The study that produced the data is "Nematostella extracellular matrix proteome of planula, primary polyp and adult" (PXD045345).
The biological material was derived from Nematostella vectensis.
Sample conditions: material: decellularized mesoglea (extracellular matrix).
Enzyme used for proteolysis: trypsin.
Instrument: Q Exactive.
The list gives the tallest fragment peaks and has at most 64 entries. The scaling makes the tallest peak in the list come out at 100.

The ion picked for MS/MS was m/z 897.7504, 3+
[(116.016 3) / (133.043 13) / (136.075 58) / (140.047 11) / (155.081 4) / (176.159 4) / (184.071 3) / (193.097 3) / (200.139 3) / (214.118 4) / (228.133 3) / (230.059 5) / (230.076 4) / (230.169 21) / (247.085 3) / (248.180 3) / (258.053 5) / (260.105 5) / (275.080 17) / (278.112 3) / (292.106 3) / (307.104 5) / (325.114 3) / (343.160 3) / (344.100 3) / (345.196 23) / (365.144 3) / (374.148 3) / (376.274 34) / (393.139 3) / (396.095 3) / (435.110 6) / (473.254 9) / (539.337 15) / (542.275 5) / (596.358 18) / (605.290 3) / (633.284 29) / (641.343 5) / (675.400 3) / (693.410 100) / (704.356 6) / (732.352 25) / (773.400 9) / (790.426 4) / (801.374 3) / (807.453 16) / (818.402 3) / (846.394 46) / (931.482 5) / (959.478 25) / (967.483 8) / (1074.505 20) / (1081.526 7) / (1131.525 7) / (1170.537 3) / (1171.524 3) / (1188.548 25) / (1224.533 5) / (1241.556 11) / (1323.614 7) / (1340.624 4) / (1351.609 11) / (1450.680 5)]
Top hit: [+229.1629]-N[+0.9840]GAC[+57.0215]VNIDGGYVC[+57.0215]NC[+57.0215]NPGYK[+229.1629]
Probability correct: 99%
Calculated mass: 2690.2293 Da; Error: +0.0 ppm; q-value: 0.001; Protein: Uncharacterized protein (NEMVEDRAFT_v1g212, A7SBZ1); Precursor neutral mass: 2690.229 Da; Order not fixed by the main ion series: G2-A3
Peak assignments:
y4: 693.410
imm. Y: 136.075
b6: 846.394
y1: 376.274
b4: 633.284
b7: 959.478
b5: 732.352
b10: 1188.548
b1: 345.196
intact tag: 230.169
b8: 1074.505
y3: 596.358
int. C[+57.0215]N: 275.080
y5: 807.453
y2: 539.337
imm. C(cam): 133.043
y8: 1241.556
b11: 1351.609
b3: 473.254
y6: 967.483
a11: 1323.614
b9: 1131.525
y7: 1081.526
int. C[+57.0215]NC[+57.0215]: 435.110
a5: 704.356
a7: 931.482
b12: 1450.680
int. C[+57.0215]V: 260.105
y8-NH3: 1224.533
int. VN: 214.118
y9: 1340.624
int. PG: 155.081
int. DGG: 230.076
y5-NH3: 790.426
int. C[+57.0215]VN: 374.148
int. NI-CO: 200.139
a4: 605.290
int. NID: 343.160
int. GGY: 278.112
int. NI: 228.133
b10-H2O: 1170.537
a6: 818.402
int. C[+57.0215]N-CO: 247.085
int. DGGY: 393.139
b10-NH3: 1171.524
y4-H2O: 675.400